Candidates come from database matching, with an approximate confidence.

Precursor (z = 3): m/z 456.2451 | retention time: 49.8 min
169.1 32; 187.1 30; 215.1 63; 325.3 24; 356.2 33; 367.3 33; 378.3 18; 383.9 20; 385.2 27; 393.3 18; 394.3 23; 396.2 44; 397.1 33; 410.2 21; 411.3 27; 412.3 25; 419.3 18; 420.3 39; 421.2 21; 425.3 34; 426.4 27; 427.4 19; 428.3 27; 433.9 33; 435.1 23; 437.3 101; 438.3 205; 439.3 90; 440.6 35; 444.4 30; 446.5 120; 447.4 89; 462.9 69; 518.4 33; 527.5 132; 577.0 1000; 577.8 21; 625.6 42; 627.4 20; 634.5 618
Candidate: VDVEGHELEVLK [near certain, 99%]
PTMs: none; Precursor error: -0.4 ppm; Bonds covered: 4 of 11; Taxon: Haloferax volcanii; Observed mass: 1365.713 Da; Residues the ladder does not order: G5-K12
Assignments: 462.9 = y8++, 527.5 = y9++, 577.0 = y10++, 634.5 = y11++, 215.1 = b2, 187.1 = a2

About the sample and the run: Origin (species): Haloferax volcanii. The sample: strain: H66; genotype: wild type; material: cells; extract: cytosolic fraction; medium: Hv-Ca medium with uracil; time: exponential phase (OD650 0.6-0.74). Protease: trypsin. The mass spectrometer used was LTQ Orbitrap Velos, with CID as the fragmentation method. MS2 resolution: low (0.5 m/z tolerance).